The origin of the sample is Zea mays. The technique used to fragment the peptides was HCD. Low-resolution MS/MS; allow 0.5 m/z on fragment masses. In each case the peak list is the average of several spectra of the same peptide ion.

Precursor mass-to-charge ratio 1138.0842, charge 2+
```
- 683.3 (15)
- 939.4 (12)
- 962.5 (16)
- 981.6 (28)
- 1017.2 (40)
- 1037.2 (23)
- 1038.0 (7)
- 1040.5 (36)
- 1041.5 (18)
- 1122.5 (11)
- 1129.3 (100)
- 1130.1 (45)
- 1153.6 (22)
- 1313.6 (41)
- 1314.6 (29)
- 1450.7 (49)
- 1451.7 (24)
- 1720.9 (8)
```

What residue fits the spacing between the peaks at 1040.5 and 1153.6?
The gap amounts to 113.1; the matching residue is leucine or isoleucine (L/I) at residue mass 113.1.

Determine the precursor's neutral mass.
With 1.00728 as the proton mass, (m/z − 1.00728) × 2 = 2274.154 Da.

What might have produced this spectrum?
EIALGGGNIHC(+57.02)ITQQQPVRPS, secure

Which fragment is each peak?
683.3: y6
939.4: y8
962.5: b10
981.6: y18^2
1017.2: y19^2
1037.2: b19^2
1040.5: y9
1041.5: y9+i
1122.5: b11
1129.3: precursor-H2O^2
1153.6: y10
1313.6: y11
1314.6: y11+i
1450.7: y12
1451.7: y12+i
1720.9: b16

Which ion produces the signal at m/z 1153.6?
The peak at m/z 1153.6 comes from y10, that is, the last 10 residues (ITQQQPVRPS), charge 1+.

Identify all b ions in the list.
b10, b11, b16 and b19.